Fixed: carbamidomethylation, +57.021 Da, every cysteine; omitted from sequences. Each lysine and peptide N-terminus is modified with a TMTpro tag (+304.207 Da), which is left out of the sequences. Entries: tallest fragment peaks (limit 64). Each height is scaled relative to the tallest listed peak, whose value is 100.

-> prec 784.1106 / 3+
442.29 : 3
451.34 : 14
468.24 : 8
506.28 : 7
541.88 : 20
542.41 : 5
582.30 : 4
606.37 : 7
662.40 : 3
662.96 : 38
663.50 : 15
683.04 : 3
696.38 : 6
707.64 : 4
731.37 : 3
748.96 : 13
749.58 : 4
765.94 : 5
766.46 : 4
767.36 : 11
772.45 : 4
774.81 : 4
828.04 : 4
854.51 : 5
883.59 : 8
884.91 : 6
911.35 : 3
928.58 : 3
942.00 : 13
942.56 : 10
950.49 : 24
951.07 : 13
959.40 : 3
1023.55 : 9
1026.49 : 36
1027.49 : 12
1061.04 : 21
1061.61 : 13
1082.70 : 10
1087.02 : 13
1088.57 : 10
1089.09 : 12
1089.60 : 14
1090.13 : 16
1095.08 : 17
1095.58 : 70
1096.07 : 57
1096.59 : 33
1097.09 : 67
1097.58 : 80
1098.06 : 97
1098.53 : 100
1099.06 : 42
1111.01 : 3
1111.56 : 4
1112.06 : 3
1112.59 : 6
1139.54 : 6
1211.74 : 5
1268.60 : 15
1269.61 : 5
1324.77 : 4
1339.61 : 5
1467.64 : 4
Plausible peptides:
  YNNASGDIEAQKK (confidence 0.99)
Calculated mass: 2349.3110 Da
Precursor error: -0.4 ppm
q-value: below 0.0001
From protein: L-arabinose-binding periplasmic protein AraF (KY5_6183, A0A291QHL6)
Protein positions: 77-89
Stretches of unproven order: none
Fragment assignments:
662.96	y6 2+
1026.49	b7
950.49	b12 2+
541.88	y4 2+
1268.60	b9
451.34	y1
748.96	y8 2+
1027.49	b7 M+1
767.36	b4
1082.70	y4
883.59	y2
468.24	b1
606.37	y5 2+
1139.54	b8
884.91	y11 2+
696.38	b3
1269.61	b9 M+1
1211.74	y5
1339.61	b10
854.51	b5
828.04	y10 2+
582.30	b2
1324.77	y6
1467.64	b11
911.35	b6

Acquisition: The specimen is from Streptomyces formicae. Recorded for this sample: material: whole-cell biomass; medium: SFM agar; time: 5 days growth. Digestion enzyme: trypsin. The spectra come from Orbitrap Eclipse, and fragmentation was by CID. Fragments were measured at unit resolution, so match them within 0.5 m/z.